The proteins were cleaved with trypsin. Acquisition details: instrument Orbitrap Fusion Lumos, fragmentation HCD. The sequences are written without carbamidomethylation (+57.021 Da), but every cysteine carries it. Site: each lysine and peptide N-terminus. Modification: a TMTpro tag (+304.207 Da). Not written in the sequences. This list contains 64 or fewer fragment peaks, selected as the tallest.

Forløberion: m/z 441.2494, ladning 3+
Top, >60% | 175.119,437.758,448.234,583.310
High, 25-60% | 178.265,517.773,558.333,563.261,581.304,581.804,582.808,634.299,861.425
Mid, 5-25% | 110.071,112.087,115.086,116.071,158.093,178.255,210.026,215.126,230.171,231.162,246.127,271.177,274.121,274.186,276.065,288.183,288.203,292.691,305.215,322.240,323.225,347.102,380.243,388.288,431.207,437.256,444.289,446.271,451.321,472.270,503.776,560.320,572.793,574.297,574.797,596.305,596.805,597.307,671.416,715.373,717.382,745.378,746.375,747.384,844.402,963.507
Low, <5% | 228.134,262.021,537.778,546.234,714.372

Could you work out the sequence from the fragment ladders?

Since the precursor at m/z 441.2494 has charge 3+, its neutral mass is 1320.726 Da.

y series read C-terminus first; origin at water plus a proton (19.018):
y1 175.119: +156.101 = R
y2 288.203: +113.084 = L/I
y3 448.234: +160.031 = C(+57.02)
y4 563.261: +115.027 = D
y5 634.299: +71.038 = A
y6 747.384: +113.085 = L/I
y7 861.425: +114.041 = N
End of the y ladder to MH+: 460.31 = R with the terminal +304.21

Record: peptide RNLADCLR, matched; mass 1320.726 Da, calculated. The masses do not tell L from I, so that choice is not read from the ladders.

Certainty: 0.99
Fragment assignments: 112.087 -> immonium R-NH3, 158.093 -> y1-NH3, 175.119 -> y1, 228.134 -> NL internal, 231.162 -> b1++, 246.127 -> CL-CO internal, 271.177 -> y2-NH3, 274.121 -> CL internal, 276.065 -> DC internal, 288.183 -> b2++, 288.203 -> y2, 305.215 -> tag ion, 347.102 -> ADC internal, 380.243 -> b4++, 431.207 -> y3-NH3, 437.758 -> b5++, 448.234 -> y3, 517.773 -> b6++, 546.234 -> y4-NH3, 558.333 -> b2-NH3, 563.261 -> y4, 634.299 -> y5, 671.416 -> b3-NH3, 747.384 -> y6, 844.402 -> y7-NH3, 861.425 -> y7